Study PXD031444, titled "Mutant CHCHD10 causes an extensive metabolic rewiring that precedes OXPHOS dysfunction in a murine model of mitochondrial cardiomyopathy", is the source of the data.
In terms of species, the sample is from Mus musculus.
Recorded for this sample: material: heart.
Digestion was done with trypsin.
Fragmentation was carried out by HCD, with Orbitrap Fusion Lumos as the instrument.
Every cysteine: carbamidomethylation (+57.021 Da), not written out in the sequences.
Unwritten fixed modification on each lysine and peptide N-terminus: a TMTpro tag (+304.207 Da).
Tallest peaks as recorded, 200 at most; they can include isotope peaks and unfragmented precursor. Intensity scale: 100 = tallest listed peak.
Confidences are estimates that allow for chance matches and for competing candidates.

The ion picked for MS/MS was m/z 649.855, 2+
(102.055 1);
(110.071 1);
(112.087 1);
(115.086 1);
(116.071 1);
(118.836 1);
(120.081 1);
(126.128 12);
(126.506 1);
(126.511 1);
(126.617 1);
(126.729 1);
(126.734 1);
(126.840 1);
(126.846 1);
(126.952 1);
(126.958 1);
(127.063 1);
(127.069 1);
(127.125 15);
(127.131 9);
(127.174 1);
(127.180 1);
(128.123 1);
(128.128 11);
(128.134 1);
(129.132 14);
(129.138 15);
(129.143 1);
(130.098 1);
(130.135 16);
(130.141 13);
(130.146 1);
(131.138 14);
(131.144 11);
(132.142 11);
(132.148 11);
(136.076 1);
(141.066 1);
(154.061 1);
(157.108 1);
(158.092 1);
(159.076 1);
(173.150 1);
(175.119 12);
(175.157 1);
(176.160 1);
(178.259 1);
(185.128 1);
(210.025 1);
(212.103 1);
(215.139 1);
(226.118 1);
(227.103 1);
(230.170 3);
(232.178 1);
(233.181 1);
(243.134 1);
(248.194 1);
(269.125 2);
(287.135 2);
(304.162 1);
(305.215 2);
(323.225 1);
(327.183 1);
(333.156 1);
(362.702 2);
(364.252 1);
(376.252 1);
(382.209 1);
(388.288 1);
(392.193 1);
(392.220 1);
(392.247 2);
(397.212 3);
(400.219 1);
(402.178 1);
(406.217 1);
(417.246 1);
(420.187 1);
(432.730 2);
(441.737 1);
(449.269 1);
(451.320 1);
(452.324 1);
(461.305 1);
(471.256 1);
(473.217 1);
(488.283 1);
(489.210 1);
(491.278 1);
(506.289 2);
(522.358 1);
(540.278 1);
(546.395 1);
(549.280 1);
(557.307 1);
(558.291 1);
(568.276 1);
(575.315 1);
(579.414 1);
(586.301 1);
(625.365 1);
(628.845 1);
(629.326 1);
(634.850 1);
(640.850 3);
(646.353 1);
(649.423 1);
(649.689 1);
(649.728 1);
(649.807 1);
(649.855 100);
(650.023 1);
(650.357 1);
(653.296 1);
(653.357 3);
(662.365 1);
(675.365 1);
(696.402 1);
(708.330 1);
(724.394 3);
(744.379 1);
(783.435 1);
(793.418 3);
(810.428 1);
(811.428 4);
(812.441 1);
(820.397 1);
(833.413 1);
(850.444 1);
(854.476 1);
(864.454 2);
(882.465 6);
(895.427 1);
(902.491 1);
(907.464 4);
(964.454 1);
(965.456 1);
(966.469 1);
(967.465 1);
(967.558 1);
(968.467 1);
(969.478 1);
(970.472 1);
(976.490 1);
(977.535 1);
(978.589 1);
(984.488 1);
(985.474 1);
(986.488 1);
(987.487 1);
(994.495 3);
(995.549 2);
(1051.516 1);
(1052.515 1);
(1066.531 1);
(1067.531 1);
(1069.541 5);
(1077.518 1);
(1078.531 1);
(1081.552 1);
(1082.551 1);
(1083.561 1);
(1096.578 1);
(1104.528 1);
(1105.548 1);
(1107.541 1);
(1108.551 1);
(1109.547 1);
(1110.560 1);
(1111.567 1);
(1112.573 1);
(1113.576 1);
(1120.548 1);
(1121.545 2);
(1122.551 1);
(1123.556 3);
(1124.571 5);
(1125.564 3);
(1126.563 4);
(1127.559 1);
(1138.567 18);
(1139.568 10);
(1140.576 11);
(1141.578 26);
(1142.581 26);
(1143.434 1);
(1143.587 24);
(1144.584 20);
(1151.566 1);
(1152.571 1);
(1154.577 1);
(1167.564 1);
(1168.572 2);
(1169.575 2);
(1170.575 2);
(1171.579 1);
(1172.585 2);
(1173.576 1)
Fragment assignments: 175.119 = y1 +R, 304.162 = y2 +E, 417.246 = y3 +L, 488.283 = y4 +A, 575.315 = y5 +S, 646.353 = y6 +A, 793.418 = y7 +F, 397.212 = y7++, 850.444 = y8 +G, 907.464 = y9 +G, 392.247 = b1 +S, 449.269 = b2 +G, 506.289 = b3 +G, 653.357 = b4 +F, 724.394 = b5 +A, 811.428 = b6 +S, 882.465 = b7 +A, 995.549 = b8 +L, 157.108 = y1-H2O, 158.092 = y1-NH3, 287.135 = y2-NH3, 400.219 = y3-NH3, 471.256 = y4-NH3, 557.307 = y5-H2O, 558.291 = y5-NH3, 629.326 = y6-NH3, 833.413 = y8-NH3, 864.454 = b7-H2O, 977.535 = b8-H2O, 364.252 = a1, 625.365 = a4, 696.402 = a5, 783.435 = a6, 967.558 = a8, 640.850 = precursor-H2O++, 649.855 = precursor++, 333.156 = int. GGFA, 102.055 = Imm-E, 112.087 = Imm-R-NH3, 120.081 = Imm-F, 305.215 = tag ion, 126.128 = reporter ion, 127.125 = reporter ion, 127.131 = reporter ion, 128.123 = reporter ion, 128.128 = reporter ion, 128.134 = reporter ion, 129.132 = reporter ion, 129.138 = reporter ion, 129.143 = reporter ion, 130.135 = reporter ion, 130.141 = reporter ion, 130.146 = reporter ion, 131.138 = reporter ion, 131.144 = reporter ion, 132.142 = reporter ion, 132.148 = reporter ion, 650.357 = precursor++ isotope
Peptide call: SGGFASALER
P(correct): 0.99
Mods: only the fixed ones
Monoisotopic mass: 1297.6951 Da
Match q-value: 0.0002
Taxon: Mus musculus
Precursor neutral mass: 1297.695 Da